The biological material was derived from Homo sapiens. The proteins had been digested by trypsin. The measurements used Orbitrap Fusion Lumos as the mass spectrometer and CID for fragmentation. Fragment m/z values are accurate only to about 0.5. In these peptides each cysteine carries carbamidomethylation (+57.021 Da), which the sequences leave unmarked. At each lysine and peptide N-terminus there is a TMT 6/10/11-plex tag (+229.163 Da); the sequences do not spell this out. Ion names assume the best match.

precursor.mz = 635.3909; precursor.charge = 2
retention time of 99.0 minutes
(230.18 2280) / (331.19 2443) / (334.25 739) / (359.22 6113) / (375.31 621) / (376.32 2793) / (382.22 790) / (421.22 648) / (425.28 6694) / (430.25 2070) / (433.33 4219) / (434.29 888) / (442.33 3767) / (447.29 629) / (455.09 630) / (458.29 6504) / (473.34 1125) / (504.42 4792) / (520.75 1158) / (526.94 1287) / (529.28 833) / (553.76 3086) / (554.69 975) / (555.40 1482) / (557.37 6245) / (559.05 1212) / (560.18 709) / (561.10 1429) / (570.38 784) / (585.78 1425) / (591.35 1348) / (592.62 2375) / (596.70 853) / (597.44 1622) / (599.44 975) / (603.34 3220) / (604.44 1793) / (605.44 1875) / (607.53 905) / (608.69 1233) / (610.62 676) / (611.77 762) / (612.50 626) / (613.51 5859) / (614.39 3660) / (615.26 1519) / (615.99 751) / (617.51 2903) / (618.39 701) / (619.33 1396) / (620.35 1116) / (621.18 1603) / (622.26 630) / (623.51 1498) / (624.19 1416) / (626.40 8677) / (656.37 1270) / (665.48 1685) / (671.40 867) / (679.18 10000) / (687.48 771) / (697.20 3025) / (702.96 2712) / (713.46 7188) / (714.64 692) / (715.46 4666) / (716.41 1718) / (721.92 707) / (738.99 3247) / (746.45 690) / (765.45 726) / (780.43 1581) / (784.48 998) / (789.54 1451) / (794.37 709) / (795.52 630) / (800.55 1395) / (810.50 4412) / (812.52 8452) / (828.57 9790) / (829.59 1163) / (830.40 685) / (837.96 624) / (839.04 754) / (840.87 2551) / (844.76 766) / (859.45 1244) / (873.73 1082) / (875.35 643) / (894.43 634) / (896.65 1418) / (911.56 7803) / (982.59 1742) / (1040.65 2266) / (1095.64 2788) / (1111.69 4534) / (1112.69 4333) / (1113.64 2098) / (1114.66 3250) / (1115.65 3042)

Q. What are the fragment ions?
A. y4 442.33 | y5 +L 555.40 | y6 +T 656.37 | y7 +G 713.46 | y8 +V 812.52 | y9 +V 911.56 | b1 +E 359.22 | b2 +V 458.29 | b3 +V 557.37 | b5 +GT 715.46 | b6 +L 828.57 | b8 +PG 982.59 | b9 +L 1095.64 | y9-H2O++ 447.29 | b6-H2O 810.50 | a1 331.19 | a2 430.25 | a3 529.28 | a5 687.48 | a6 800.55 | p-H2O++ 626.40 | y7 iso1 714.64 | b5 iso1 716.41 | b6 iso1 829.59

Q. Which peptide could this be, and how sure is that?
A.
1. EVVGTLPGLR (99%)

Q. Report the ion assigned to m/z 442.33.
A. What appears at m/z 442.33 is y4, namely the last 4 residues (PGLR), charge 1+.

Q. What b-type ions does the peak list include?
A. b1, b2, b3, b5, b6, b8 and b9.